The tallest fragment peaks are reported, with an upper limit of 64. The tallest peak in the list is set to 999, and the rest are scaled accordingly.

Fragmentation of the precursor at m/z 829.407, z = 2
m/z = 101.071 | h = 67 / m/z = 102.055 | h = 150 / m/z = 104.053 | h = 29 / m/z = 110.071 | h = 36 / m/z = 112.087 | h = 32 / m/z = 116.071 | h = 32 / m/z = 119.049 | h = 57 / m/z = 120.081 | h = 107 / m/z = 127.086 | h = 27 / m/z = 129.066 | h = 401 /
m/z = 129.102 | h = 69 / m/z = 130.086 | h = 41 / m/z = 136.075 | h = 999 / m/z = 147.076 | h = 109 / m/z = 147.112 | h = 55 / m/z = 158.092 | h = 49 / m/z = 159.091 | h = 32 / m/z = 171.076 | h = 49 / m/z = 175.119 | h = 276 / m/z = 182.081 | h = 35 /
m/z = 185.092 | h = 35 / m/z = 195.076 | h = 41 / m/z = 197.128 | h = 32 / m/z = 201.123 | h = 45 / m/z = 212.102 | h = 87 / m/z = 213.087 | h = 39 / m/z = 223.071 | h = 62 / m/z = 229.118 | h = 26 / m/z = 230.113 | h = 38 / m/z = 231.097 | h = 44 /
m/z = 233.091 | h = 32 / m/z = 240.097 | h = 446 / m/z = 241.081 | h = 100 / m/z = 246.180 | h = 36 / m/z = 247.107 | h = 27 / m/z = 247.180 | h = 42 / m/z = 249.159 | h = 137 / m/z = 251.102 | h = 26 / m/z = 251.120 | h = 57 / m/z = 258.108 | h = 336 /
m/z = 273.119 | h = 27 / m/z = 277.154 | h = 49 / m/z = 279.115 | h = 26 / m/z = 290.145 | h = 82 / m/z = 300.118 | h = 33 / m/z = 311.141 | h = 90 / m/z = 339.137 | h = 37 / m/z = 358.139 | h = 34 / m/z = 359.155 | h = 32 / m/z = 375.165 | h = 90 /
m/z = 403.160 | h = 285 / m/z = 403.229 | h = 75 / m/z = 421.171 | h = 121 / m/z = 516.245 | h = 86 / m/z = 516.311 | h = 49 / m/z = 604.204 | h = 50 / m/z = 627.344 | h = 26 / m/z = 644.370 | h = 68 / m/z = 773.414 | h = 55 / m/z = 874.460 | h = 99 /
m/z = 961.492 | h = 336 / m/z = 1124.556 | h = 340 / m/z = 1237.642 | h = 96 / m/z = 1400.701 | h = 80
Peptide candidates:
#1 EQYLYSTEQLLDR, 0.99
Elemental formula: C73H112N18O26 | Theoretical neutral mass: 1656.7995 Da | Share of listed intensity explained: 72% | Cleavages seen: 11 of 12 | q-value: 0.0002 | Precursor neutral mass: 1656.799 Da | Residues whose order the peaks leave open: E1-Q2
Explained peaks: 136.075 Imm-Y, 240.097 b2-H2O, 1124.556 y9, 258.108 b2, 961.492 y8, 403.160 b3-H2O, 175.119 y1, 102.055 a1, 249.159 YL-CO internal, 421.171 b3, 241.081 b2-NH3, 874.460 y7, 1237.642 y10, 516.245 b4-H2O, 290.145 y2, 1400.701 y11, 403.229 y3, 644.370 y5, 101.071 Imm-Q, 773.414 y6, 158.092 y1-NH3, 277.154 YL internal, 516.311 y4, 201.123 LD-CO internal, 231.097 TE internal, 213.087 TE-H2O internal, 230.113 a2, 112.087 Imm-R-NH3, 233.091 YS-H2O internal, 359.155 TEQ internal, 273.119 y2-NH3, 251.102 YS internal, 627.344 y5-NH3, 229.118 LD internal

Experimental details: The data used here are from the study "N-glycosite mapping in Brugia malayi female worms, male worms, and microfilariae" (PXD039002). Sample organism: Brugia malayi. Experimental condition: material: microfilariae; time: microfilariae; treatment: PNGase F deglycosylation in 18O water; extract: total tryptic peptides (no enrichment). Digested with trypsin. MS/MS on Q Exactive, fragmentation by HCD.